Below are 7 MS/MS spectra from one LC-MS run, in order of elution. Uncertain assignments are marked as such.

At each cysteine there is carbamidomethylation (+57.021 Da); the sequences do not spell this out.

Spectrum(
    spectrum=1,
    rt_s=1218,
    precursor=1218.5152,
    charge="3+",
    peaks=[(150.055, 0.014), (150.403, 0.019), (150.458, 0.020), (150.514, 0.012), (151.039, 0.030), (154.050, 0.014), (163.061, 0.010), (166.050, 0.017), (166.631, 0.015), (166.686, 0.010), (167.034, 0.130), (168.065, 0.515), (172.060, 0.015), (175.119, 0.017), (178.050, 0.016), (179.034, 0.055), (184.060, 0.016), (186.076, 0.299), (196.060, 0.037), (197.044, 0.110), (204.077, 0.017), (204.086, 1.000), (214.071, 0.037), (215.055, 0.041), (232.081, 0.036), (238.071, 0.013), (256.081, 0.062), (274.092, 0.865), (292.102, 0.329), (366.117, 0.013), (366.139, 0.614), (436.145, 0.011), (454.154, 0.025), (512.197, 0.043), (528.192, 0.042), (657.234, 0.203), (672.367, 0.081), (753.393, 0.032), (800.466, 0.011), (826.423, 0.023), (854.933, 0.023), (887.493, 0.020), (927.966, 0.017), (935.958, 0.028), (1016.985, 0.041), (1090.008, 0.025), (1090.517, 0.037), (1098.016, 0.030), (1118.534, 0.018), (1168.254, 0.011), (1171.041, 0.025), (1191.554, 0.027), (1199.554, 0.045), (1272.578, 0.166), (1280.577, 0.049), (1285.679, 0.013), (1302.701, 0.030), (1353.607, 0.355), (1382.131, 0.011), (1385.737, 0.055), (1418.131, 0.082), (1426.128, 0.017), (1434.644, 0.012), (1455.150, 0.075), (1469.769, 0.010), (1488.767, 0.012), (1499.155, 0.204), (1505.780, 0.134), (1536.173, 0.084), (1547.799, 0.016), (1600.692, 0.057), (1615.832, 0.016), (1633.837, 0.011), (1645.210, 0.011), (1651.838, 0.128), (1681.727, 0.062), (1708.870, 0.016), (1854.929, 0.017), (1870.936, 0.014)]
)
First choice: TSN[Glycan:HexNAc4Hex5Fuc1NeuAc2]ISKPGTLER (prob. 90%)
Error: -0.1 ppm | Explained intensity: 67% | Backbone bonds with an ion: 4 of 11
Interpreted peaks:
204.086	ox HexNAc
274.092	ox NeuAc-H2O
366.139	ox HexHexNAc
168.065	ox HexNAc-2H2O
292.102	ox NeuAc
186.076	ox HexNAc-H2O
657.234	ox HexHexNAcNeuAc
1505.780	Y1
1651.838	Y1+Fuc
672.367	y6
512.197	ox HexHexNAcFuc
528.192	ox Hex2HexNAc
1016.985	Y4^2
753.393	Y1^2
1302.701	Y0
1098.016	Y5^2
935.958	Y3^2
826.423	Y1+Fuc^2
854.933	Y2^2
887.493	y8
175.119	y1
927.966	Y2+Fuc^2
1854.929	Y2+Fuc
1708.870	Y2
1870.936	Y3
800.466	y7

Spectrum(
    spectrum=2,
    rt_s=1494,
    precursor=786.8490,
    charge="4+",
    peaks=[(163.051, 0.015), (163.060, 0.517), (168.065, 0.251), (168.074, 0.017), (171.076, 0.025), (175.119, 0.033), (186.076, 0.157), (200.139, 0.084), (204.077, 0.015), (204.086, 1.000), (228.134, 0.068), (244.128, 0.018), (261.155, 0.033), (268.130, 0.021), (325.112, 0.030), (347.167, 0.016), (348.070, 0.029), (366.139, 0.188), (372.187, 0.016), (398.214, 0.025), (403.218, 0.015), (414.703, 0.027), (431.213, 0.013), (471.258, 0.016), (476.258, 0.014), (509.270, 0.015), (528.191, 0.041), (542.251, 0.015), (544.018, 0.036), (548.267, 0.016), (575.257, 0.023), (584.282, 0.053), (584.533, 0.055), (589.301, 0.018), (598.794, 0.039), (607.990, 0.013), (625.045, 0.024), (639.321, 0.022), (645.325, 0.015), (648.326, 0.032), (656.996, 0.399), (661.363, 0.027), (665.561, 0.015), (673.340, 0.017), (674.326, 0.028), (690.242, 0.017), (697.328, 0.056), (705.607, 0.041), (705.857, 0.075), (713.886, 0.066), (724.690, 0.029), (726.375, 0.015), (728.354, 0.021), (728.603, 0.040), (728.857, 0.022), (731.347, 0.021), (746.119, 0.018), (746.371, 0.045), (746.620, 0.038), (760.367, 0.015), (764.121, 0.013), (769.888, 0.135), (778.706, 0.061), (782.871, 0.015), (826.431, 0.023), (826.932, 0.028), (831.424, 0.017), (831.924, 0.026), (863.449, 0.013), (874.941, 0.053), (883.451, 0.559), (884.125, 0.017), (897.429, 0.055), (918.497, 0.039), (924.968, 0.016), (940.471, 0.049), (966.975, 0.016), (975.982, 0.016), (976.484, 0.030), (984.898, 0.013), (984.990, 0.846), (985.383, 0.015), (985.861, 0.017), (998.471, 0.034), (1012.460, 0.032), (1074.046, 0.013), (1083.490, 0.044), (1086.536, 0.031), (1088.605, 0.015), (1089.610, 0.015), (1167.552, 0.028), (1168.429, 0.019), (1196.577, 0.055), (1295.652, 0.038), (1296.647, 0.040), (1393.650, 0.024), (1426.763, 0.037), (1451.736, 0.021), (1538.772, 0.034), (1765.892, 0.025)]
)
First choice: N[Glycan:HexNAc2Hex6]ISGVVLADHSGAFHNK (prob. 90%)
Error: +0.2 ppm | Explained intensity: 70% | Backbone bonds with an ion: 13 of 16
Interpreted peaks:
204.086	ox HexNAc
984.990	Y1^2
883.451	Y0^2
656.996	Y1^3
168.065	ox HexNAc-2H2O
366.139	ox HexHexNAc
186.076	ox HexNAc-H2O
769.888	y15^2
200.139	a2
228.134	b2
778.706	Y3^3
584.533	Y3^4+i
1196.577	y11
897.429	y8
584.282	Y3^4
1083.490	y10
528.191	ox Hex2HexNAc
1296.647	y12+i
598.794	y11^2
1295.652	y12
1538.772	y15
261.155	y2
648.326	y12^2
1012.460	y9
1086.536	Y2^2
724.690	Y2^3
1167.552	Y3^2
826.932	y16^2+i
398.214	y3
1765.892	Y0
826.431	y16^2
639.321	y12-H2O^2
1451.736	y14
589.301	Y0^3
244.128	y2-NH3
673.340	y6
471.258	b5
372.187	b4
726.375	y14^2
542.251	y10^2
760.367	y7

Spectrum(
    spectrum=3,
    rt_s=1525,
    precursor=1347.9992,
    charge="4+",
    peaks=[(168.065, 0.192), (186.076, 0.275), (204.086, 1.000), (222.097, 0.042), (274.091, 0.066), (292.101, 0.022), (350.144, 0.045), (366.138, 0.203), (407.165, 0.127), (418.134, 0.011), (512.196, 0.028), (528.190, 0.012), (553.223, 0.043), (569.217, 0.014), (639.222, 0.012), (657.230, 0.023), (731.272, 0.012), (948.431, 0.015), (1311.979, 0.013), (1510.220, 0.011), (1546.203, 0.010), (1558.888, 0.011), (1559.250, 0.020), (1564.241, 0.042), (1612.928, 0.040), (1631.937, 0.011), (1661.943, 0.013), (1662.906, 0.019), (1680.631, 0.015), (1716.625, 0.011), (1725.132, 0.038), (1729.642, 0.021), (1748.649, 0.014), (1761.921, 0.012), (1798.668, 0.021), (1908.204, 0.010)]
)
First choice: no peptide assigned

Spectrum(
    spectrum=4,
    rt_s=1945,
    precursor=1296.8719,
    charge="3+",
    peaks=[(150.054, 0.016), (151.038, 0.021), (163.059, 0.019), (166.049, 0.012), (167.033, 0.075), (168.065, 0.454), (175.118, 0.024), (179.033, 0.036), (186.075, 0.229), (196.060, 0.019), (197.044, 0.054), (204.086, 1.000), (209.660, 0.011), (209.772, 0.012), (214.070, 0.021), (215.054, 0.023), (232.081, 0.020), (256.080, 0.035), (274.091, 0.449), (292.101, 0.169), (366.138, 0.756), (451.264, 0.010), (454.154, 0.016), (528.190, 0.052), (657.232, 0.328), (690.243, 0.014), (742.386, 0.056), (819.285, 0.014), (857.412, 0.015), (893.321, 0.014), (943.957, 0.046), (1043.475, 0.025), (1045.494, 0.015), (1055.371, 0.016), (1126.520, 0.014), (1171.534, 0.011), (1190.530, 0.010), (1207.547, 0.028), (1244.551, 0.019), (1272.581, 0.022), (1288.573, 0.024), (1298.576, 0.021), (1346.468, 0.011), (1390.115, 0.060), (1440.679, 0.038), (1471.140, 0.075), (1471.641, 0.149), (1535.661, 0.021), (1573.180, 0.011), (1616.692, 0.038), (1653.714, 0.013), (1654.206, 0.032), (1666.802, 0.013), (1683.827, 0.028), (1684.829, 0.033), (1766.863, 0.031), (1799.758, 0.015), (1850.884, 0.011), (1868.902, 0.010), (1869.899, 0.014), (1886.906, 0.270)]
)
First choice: LAN[Glycan:HexNAc4Hex5NeuAc2]LTQGEDQYYLR (prob. 90%)
Error: -1.3 ppm | Explained intensity: 80% | Backbone bonds with an ion: 7 of 13
Interpreted peaks:
204.086	ox HexNAc
366.138	ox HexHexNAc
168.065	ox HexNAc-2H2O
274.091	ox NeuAc-H2O
657.232	ox HexHexNAcNeuAc
1886.906	Y1
186.075	ox HexNAc-H2O
292.101	ox NeuAc
742.386	y5
528.190	ox Hex2HexNAc
943.957	Y1^2
1684.829	Y0+i
1683.827	Y0
1207.547	Y4^2
1043.475	y8
1288.573	Y5^2
175.118	y1
1272.581	y10
1045.494	Y2^2
857.412	y6
1126.520	Y3^2
1171.534	y9
451.264	y3

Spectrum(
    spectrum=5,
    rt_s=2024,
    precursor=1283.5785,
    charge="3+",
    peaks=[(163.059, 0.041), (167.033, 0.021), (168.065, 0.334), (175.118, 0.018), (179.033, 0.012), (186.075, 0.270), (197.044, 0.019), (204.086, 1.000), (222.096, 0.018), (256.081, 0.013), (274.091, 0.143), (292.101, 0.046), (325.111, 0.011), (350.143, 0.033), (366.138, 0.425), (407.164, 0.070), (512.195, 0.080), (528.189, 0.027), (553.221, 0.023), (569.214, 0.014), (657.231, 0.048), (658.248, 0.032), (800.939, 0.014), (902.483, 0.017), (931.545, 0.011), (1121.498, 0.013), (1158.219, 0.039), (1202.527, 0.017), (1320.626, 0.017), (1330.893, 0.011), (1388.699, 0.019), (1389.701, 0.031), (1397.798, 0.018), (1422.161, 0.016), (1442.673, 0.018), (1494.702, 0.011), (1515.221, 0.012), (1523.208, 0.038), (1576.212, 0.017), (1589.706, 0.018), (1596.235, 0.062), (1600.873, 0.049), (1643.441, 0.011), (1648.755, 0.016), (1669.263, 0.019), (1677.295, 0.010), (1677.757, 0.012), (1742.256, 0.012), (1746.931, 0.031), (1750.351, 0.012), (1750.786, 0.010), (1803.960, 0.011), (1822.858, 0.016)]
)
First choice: no peptide assigned

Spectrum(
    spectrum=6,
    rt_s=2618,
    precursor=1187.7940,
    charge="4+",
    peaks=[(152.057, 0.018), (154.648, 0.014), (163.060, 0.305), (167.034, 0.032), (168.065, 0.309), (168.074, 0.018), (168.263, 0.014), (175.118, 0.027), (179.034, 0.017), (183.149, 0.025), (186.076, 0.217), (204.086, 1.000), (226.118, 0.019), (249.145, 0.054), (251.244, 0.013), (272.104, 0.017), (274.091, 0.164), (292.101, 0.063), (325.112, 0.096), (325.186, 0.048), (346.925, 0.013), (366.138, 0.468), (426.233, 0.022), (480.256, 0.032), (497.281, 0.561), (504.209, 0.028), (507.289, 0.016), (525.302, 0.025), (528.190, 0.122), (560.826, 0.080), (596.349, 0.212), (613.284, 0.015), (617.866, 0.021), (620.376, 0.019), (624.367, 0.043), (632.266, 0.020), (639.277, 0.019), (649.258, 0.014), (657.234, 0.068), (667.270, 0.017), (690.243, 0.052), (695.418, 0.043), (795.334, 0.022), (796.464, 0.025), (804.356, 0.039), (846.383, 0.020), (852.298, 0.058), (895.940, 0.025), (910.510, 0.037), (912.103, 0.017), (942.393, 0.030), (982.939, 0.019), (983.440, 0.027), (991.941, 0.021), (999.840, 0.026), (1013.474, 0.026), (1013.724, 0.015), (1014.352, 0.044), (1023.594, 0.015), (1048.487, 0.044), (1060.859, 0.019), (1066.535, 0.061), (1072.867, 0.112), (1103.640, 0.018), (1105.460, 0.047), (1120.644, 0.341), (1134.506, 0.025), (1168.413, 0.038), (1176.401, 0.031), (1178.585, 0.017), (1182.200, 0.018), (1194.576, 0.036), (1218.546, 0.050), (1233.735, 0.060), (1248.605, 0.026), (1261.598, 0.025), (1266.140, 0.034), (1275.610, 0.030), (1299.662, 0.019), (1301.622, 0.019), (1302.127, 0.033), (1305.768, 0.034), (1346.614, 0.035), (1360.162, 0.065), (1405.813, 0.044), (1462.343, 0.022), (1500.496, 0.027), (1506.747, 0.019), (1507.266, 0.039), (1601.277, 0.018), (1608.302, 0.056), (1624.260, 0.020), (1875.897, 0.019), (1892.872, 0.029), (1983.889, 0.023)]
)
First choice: YPQDYQFYIQNFTALPLNTVVPPQR, glycosylated (about 1736 Da of glycan, composition uncertain) (prob. 90%)
Interpreted peaks:
204.086	ox HexNAc
497.281	y4
366.138	ox HexHexNAc
1120.644	y10
168.065	ox HexNAc-2H2O
186.076	ox HexNAc-H2O
596.349	y5
274.091	ox NeuAc-H2O
528.190	ox Hex2HexNAc
560.826	y10^2
657.234	ox HexHexNAcNeuAc
292.101	ox NeuAc
1233.735	y11
1608.302	Y1^2
249.145	y4^2
1218.546	b9
325.186	internal PLN
1105.460	b8
1405.813	y13
695.418	y6
624.367	internal PLNTVV
910.510	y8
1346.614	b10
480.256	y4-NH3
942.393	b7
1892.872	b15
504.209	b4
175.118	y1
796.464	y7
525.302	internal PLNTV
895.940	Y3^4
426.233	internal PLNT
795.334	b6
632.266	internal PQDYQ
226.118	internal PQ
639.277	a5
1506.747	Y0^2
667.270	b5
1023.594	y9
649.258	b5-H2O

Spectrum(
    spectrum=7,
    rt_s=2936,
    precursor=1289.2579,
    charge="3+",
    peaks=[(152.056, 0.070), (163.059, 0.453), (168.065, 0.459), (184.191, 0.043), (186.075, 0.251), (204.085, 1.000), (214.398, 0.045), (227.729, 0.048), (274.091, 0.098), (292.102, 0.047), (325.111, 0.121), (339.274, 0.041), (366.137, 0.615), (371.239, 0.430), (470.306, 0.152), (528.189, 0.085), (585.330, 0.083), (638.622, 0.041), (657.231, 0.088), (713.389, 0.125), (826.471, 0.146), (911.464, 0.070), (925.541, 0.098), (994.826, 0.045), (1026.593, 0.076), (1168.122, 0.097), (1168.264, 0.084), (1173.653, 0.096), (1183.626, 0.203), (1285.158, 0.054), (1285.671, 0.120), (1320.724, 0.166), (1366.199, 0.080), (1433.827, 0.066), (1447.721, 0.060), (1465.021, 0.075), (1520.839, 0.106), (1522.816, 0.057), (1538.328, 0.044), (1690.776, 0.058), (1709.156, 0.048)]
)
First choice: VSNQTLSLFFTVLQDVPVR carrying about 1703 Da of N-glycan of unsettled composition (prob. 90%)
Interpreted peaks:
204.085	ox HexNAc
366.137	ox HexHexNAc
168.065	ox HexNAc-2H2O
371.239	y3
186.075	ox HexNAc-H2O
1183.626	Y1^2
1320.724	y11
470.306	y4
826.471	y7
713.389	y6
1520.839	y13
925.541	y8
1173.653	y10
528.189	ox Hex2HexNAc
585.330	y5
1366.199	Y3^2
1026.593	y9
1285.158	Y2^2

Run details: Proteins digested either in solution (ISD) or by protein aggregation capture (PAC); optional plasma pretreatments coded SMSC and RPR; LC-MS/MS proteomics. enzyme=trypsin. The method of fragmentation was HCD.